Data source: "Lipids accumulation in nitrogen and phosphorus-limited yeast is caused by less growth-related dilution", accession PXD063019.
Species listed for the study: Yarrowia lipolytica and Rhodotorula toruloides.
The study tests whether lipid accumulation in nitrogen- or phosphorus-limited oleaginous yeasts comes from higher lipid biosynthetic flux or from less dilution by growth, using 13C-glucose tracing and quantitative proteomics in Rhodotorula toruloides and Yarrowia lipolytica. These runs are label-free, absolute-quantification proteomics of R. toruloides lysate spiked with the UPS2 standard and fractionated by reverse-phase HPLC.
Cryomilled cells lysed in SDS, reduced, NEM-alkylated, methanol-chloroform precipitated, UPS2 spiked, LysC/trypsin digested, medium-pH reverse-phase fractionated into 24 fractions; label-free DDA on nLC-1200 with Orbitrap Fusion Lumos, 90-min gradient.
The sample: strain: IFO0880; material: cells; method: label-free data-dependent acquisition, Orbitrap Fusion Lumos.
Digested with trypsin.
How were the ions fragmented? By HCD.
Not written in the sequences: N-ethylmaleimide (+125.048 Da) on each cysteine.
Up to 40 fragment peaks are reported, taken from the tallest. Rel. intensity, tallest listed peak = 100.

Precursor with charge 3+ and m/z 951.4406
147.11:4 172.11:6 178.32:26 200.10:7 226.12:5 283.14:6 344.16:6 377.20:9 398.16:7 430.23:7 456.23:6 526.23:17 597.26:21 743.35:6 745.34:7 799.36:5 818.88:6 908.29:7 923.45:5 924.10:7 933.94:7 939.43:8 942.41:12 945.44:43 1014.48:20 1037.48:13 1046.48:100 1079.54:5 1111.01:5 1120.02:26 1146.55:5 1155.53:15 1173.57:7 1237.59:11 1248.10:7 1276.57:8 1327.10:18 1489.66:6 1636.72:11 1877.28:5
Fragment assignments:
1046.48 → y18^2
945.44 → prec-H2O^3
1120.02 → y19^2
597.26 → b7-NH3
1014.48 → y18-CH4SO^2
1327.10 → y24^2
526.23 → b6-NH3
1155.53 → y20^2
1037.48 → y18-H2O^2
1237.59 → y11
1636.72 → y14
377.20 → y3
1276.57 → y23^2
745.34 → y13^2
933.94 → y16^2
200.10 → b2
1248.10 → y22^2
398.16 → b5-NH3
172.11 → a2
1489.66 → y13
818.88 → y14^2
456.23 → int. PQMV
344.16 → int. TGGQ
283.14 → b3-H2O
743.35 → b8-H2O
923.45 → y9
1111.01 → y19-H2O^2
226.12 → int. PQ
799.36 → b15-H2O^2
1146.55 → y20-H2O^2
147.11 → y1
Sequences that fit:
1) QATGGQAFPQMVFDHWQTM[Oxidation]GGAITEK (confidence 99%)
PTMs: oxidation on M19
Calculated monoisotopic mass: 2851.3058 Da
Intensity explained: 83%
Cleavages seen: 13 of 25
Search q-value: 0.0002